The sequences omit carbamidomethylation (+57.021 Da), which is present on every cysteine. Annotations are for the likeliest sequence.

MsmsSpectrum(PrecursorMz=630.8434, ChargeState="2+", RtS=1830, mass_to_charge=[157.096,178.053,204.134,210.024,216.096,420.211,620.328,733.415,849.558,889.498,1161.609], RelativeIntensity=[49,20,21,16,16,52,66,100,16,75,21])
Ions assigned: 733.415 is y7 | 889.498 is y9 | 620.328 is y6 | 420.211 is y4 | 157.096 is b2 | 204.134 is y2 | 1161.609 is y12 | 216.096 is internal SQ
Proposed sequence: VGSQGVITVTDGK
ID confidence: very high, 99%
Other possibilities: -
Modifications: none
Calculated monoisotopic mass: 1259.6721 Da
Error: +0.1 ppm
Matched intensity: 88%
Bonds covered: 7 of 12
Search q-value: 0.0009
Order taken from the database: S3-Q4, G5-V6, T8-V9, T10-D11, G12-K13

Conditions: Sample conditions: organism: Medusavirus; material: purified virus particles; extract: whole virion proteins, tryptic digest; genome: AP018495. Digested with trypsin. MS instrument: Q Exactive Plus.